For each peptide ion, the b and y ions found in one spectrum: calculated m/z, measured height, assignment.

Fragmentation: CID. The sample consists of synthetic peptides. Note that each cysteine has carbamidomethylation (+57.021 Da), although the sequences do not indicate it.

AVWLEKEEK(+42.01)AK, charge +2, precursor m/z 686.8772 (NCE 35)
<pre>
218.150 (30) <y2>
357.192 (150) <b3>
387.721 (10) <y6++>
388.255 (80) <y3>
452.243 (20) <y7++>
470.276 (100) <b4>
493.253 (20) <b8++>
508.785 (160) <y8++>
517.298 (80) <y4>
578.306 (130) <b9++>
599.319 (90) <b5>
601.824 (999) <y9++>
613.824 (20) <b10++>
646.341 (280) <y5>
651.359 (100) <y10++>
727.414 (20) <b6>
774.436 (270) <y6>
856.456 (50) <b7>
903.478 (380) <y7>
985.499 (100) <b8>
1016.562 (240) <y8>
1155.604 (80) <b9>
1202.642 (110) <y9>
1226.642 (120) <b10>
</pre>

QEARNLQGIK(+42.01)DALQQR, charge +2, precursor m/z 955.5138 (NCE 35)
<pre>
431.236 (10) <y3>
485.247 (10) <b4>
544.320 (20) <y4>
599.290 (30) <b5>
615.357 (999) <y5>
712.374 (40) <b6>
713.394 (30) <y12++>
730.384 (60) <y6>
791.445 (30) <y13++>
826.963 (989) <y14++>
840.432 (50) <b7>
891.484 (40) <y15++>
897.454 (20) <b8>
900.490 (70) <y7>
1010.538 (30) <b9>
1070.595 (80) <y9>
1180.643 (50) <b10>
1198.654 (50) <y10>
1295.670 (629) <b11>
1311.738 (30) <y11>
1366.707 (10) <b12>
1425.781 (20) <y12>
1479.791 (30) <b13>
1607.850 (10) <b14>
1735.909 (30) <b15>
</pre>

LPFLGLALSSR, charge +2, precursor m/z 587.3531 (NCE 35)
<pre>
211.144 (60) <b2>
262.151 (70) <y2>
349.183 (170) <y3>
358.213 (320) <b3>
462.267 (200) <y4>
471.297 (150) <b4>
482.285 (60) <y9++>
528.318 (110) <b5>
530.811 (999) <y10++>
533.304 (320) <y5>
641.402 (100) <b6>
646.388 (160) <y6>
703.410 (989) <y7>
712.439 (110) <b7>
816.494 (370) <y8>
825.523 (80) <b8>
912.555 (40) <b9>
963.562 (350) <y9>
999.587 (10) <b10>
1060.615 (50) <y10>
</pre>

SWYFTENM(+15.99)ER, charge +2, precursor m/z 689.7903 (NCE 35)
<pre>
274.119 (589) <b2>
304.162 (90) <y2>
437.182 (440) <b3>
451.197 (90) <y3>
471.703 (10) <y7++>
553.235 (539) <y8++>
565.240 (370) <y4>
584.250 (240) <b4>
646.274 (30) <y9++>
795.330 (829) <y6>
814.341 (110) <b6>
928.384 (40) <b7>
942.399 (999) <y7>
1075.419 (80) <b8>
1105.462 (939) <y8>
1204.462 (70) <b9>
</pre>

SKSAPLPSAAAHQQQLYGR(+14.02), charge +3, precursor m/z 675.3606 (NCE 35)
<pre>
216.134 (40) <b2>
303.166 (10) <b3>
374.203 (60) <b4>
409.219 (20) <y3>
522.303 (30) <y4>
557.791 (10) <y9++>
584.340 (20) <b6>
623.831 (20) <b13++>
650.362 (20) <y5>
720.871 (250) <y13++>
777.413 (20) <y14++>
778.421 (30) <y6>
825.939 (959) <y15++>
861.458 (240) <y16++>
889.963 (10) <b17++>
904.974 (999) <y17++>
906.479 (40) <y7>
1043.538 (20) <y8>
1114.575 (10) <y9>
1440.734 (10) <y13>
</pre>

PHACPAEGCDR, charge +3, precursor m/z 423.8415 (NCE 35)
<pre>
175.119 (10) <y1>
225.592 (10) <y3++>
235.119 (10) <b2>
254.103 (70) <y4++>
282.123 (210) <b5++>
290.146 (40) <y2>
306.156 (20) <b3>
317.642 (999) <b6++>
318.624 (100) <y5++>
382.163 (729) <b7++>
402.669 (140) <y7++>
410.674 (90) <b8++>
450.177 (60) <y3>
466.187 (160) <b4>
482.684 (30) <y8++>
490.689 (20) <b9++>
507.198 (579) <y4>
548.203 (10) <b10++>
634.277 (90) <b6>
636.241 (579) <y5>
763.319 (30) <b7>
</pre>